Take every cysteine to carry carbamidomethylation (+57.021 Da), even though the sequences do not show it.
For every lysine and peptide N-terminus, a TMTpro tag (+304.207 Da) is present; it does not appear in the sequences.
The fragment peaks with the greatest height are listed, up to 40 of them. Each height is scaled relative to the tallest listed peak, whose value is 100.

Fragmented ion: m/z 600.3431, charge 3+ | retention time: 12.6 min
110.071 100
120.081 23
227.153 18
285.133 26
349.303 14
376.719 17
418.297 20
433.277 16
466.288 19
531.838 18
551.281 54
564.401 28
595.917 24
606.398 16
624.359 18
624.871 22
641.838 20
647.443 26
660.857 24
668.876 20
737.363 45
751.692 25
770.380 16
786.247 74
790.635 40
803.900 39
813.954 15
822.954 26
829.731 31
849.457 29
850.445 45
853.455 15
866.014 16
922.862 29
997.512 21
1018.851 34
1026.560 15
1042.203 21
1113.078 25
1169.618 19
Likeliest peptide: MDWIFHTIK (firm, 99%)
Modified residues: only the fixed ones | Calculated monoisotopic mass: 1798.0097 Da | Precursor mass error: -1.2 ppm | Intensity explained: 36% | Cleavages seen: 5 of 8 | Source protein: Phosphatidylinositol 4,5-bisphosphate 3-kinase catalytic subunit alpha isoform (PIK3CA, P42336) | Position in protein: 1055-1063 | Protein's organism: Homo sapiens | Neutral mass: 1798.007 Da | Residues whose order the peaks leave open: M1-D2, H6-T7, I8-K9
Fragment annotation: 110.071 = immonium H | 120.081 = immonium F | 466.288 = y5-H2O++ | 531.838 = y6++ | 551.281 = b2 | 564.401 = y2 | 624.871 = y7++ | 647.443 = y3-H2O | 737.363 = b3 | 850.445 = b4 | 997.512 = b5

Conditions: Sample source (organism): Homo sapiens. The sample: run type: fraction series; material: spinal cord tissue; extract: high-pH reversed-phase peptide fraction; fraction: 43. The protease here was trypsin. Peptides were fragmented with HCD and the spectra were recorded on Orbitrap Astral.